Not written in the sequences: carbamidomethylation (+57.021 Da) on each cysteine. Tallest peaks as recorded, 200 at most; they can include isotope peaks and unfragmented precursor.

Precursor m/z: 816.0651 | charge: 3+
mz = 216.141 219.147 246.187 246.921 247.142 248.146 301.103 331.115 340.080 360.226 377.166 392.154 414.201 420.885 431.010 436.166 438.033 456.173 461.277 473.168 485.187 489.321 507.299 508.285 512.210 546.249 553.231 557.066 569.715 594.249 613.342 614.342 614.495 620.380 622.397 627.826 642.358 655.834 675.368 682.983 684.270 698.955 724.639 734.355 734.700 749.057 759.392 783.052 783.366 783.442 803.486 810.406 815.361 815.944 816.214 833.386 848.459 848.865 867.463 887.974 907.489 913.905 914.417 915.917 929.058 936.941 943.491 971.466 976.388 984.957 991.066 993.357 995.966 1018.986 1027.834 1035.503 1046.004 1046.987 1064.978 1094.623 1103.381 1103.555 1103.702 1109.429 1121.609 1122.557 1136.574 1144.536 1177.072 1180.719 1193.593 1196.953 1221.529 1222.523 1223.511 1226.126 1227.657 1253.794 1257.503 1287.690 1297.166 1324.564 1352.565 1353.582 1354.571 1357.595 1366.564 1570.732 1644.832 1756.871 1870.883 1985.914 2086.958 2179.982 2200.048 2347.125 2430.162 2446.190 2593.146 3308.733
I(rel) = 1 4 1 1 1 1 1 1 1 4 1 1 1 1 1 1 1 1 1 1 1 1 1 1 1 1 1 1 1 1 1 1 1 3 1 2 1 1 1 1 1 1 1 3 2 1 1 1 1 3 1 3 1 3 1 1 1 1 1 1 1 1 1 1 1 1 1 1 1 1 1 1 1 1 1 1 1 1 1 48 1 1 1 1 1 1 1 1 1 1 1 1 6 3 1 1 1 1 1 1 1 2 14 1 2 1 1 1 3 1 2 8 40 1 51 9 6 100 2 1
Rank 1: VFITDDFHDMMPK[+86.0368]YLNFVK
Confidence: 90%
Modifications: hydroxyisobutyrylation on K13; Precursor error: -0.6 ppm; Explained intensity: 75%; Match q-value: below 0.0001; Residues the ladder does not order: D6-M10, P12-K13, N16-K19
Annotation:
219.147 a2
247.142 b2
360.226 b3
461.277 b4
507.299 y4
613.342 y9++
620.380 y5
783.442 y6
913.905 b14++
984.957 y15-NH3++
1094.623 y8
1221.529 b10
1222.523 b10 M+1
1324.564 a11
1352.565 b11
1870.883 y14
1985.914 y15
2086.958 y16
2200.048 y17
2347.125 y18
2446.190 parent

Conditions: This one is from Mus musculus. Sample conditions: material: kidney. The protease used was trypsin. Acquisition instrument: timsTOF Pro. Charge deconvolution was applied to those fragments whose charge was readable.